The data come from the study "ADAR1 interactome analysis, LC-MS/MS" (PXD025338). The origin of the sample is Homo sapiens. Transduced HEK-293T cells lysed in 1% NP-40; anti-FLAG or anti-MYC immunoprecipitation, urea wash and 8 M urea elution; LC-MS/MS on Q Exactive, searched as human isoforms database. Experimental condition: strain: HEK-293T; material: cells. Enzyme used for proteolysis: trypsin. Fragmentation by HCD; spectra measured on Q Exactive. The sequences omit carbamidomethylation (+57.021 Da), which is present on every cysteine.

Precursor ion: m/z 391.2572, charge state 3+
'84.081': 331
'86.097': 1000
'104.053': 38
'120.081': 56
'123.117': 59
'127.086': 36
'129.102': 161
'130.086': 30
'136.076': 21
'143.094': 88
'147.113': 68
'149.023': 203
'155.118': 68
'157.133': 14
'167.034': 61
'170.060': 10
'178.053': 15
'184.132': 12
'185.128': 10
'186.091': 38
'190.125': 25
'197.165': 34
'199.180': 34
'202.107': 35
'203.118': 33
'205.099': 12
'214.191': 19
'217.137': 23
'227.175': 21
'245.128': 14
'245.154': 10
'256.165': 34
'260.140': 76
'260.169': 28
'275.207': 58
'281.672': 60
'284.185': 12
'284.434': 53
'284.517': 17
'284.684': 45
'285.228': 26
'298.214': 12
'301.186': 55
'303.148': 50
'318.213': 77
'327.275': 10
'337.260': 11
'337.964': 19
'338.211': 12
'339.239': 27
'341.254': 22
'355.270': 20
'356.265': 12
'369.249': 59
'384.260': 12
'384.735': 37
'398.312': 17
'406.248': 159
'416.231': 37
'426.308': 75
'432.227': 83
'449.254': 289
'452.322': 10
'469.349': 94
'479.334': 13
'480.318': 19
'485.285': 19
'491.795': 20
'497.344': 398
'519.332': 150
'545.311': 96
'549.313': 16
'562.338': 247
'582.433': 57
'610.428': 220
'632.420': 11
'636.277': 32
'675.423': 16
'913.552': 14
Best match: KILAAIIMK[Carbamyl]K
Posterior probability: 0.90
Next best: nothing close
Mods: carbamylation on K9; Formula: C54H102N14O12S; Theoretical neutral mass: 1170.7522 Da; Precursor mass error: -2.1 ppm; Share of listed intensity explained: 69%; Bonds covered: 7 of 9; Protein: Double-stranded RNA-specific adenosine deaminase (ADAR, P55265); Residues: 867-876; Residues whose order the peaks leave open: K1-L3
Peak labels: 147.113 = y(1) | 318.213 = y(2) | 449.254 = y(3) | 562.338 = y(4) | 281.672 = y(4)(2+) | 675.423 = y(5) | 338.211 = y(5)(2+) | 355.270 = b(3) | 426.308 = b(4) | 497.344 = b(5) | 610.428 = b(6) | 129.102 = y(1)-18 | 130.086 = y(1)-17 | 301.186 = y(2)-17 | 432.227 = y(3)-17 | 545.311 = y(4)-17 | 913.552 = y(8)-17 | 337.260 = b(3)-18 | 479.334 = b(5)-18 | 480.318 = b(5)-17 | 214.191 = a(2) | 327.275 = a(3) | 398.312 = a(4) | 469.349 = a(5) | 582.433 = a(6) | 157.133 = internal LA-28 | 185.128 = internal LA | 199.180 = internal IL-28 | 227.175 = internal IL | 256.165 = internal LAA | 298.214 = internal ILA | 303.148 = internal MK[Carbamyl] | 369.249 = internal ILAA | 416.231 = internal IMK[Carbamyl] | 84.081 = Imm-K-17 | 86.097 = Imm-L/I | 104.053 = Imm-M